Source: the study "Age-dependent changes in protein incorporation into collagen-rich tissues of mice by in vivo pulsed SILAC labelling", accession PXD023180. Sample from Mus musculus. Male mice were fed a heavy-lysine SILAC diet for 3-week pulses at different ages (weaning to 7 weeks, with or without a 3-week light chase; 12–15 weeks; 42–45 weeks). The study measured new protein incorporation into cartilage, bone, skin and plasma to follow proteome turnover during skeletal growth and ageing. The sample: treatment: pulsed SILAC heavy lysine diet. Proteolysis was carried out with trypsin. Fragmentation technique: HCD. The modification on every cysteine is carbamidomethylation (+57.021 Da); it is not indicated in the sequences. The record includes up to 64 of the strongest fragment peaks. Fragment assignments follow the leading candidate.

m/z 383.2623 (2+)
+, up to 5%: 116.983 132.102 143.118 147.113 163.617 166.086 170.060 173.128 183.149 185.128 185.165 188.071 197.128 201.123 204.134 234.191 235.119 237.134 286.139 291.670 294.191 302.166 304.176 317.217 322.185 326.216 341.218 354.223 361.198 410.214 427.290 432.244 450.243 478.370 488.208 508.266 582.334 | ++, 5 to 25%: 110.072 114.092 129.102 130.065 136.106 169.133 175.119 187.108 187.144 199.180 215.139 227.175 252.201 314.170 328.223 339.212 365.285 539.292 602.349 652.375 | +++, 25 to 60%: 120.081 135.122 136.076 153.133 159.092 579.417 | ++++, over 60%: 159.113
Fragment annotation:
m/z 153.133: y1
m/z 252.201: y2
m/z 365.285: y3
m/z 478.370: y4
m/z 579.417: y5
m/z 187.108: b2
m/z 135.122: y1-H2O
m/z 136.106: y1-NH3
m/z 234.191: y2-H2O
m/z 159.113: a2
m/z 328.223: int TLL
m/z 427.290: int VTLL
Plausible peptides:
* SVTLLVK(+6) (0.99)
Error: -0.4 ppm; Backbone bonds with an ion: 5 of 6; Neutral mass: 764.510 Da; Residues the ladder does not order: S1-V2